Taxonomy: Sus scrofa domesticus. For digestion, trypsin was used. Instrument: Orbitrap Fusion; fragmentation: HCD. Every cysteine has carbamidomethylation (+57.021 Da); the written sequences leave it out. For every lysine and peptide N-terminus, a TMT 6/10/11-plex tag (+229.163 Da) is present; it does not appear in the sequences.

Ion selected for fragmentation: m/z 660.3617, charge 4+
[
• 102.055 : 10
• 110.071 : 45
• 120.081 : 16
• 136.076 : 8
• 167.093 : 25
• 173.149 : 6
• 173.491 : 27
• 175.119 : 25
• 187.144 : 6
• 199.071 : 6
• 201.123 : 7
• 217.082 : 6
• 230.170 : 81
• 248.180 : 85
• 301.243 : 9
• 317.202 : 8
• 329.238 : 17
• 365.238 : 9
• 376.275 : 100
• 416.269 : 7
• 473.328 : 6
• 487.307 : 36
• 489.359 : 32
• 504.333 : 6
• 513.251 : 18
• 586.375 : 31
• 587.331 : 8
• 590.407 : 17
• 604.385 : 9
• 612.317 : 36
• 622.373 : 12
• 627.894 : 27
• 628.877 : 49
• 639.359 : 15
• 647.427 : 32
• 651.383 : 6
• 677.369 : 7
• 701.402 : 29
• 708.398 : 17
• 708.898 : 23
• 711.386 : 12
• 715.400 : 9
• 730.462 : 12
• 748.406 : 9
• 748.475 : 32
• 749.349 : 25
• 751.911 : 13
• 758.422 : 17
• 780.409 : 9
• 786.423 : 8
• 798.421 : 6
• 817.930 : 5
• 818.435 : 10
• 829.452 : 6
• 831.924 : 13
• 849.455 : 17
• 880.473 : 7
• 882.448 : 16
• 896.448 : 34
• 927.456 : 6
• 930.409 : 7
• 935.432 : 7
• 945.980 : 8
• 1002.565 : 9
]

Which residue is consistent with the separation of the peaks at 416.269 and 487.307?
For a gap of 71.038, the match is alanine (A), with residue mass 71.037.

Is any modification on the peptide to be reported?
Yes, deamidation on N5.

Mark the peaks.
376.28 is y(1) +K; 489.36 is y(2) +I; 590.41 is y(3) +T; 647.43 is y(4) +G; 748.48 is y(5) +T; 329.24 is b(1) +V; 416.27 is b(2) +S; 487.31 is b(3) +A; 586.38 is b(4) +V; 701.40 is b(5) +N[+0.9840]; 758.42 is b(6) +G; 829.45 is b(7) +A; 622.37 is b(9)++ +GK; 708.40 is b(11)++ +GD; 751.91 is b(12)++ +S; 831.92 is b(13)++ +C; 896.45 is b(14)++ +E; 945.98 is b(15)++ +V; 730.46 is y(5)-H2O; 301.24 is a(1); 201.12 is int. VT; 587.33 is int. GKGD; 102.06 is Imm-E; 230.17 is whole tag; 708.90 is b(11)++ isotope

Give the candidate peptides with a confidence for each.
VSAVN[+0.9840]GAGKGDSCEVTGTIK
Confidence in the match: 0.99

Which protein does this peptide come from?
Titin (A0A480SN35), residues 23103 to 23122; it is shared, with other genes numbering 18.

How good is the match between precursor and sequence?
m/z (calc) = 660.3636; error = -2.8 ppm.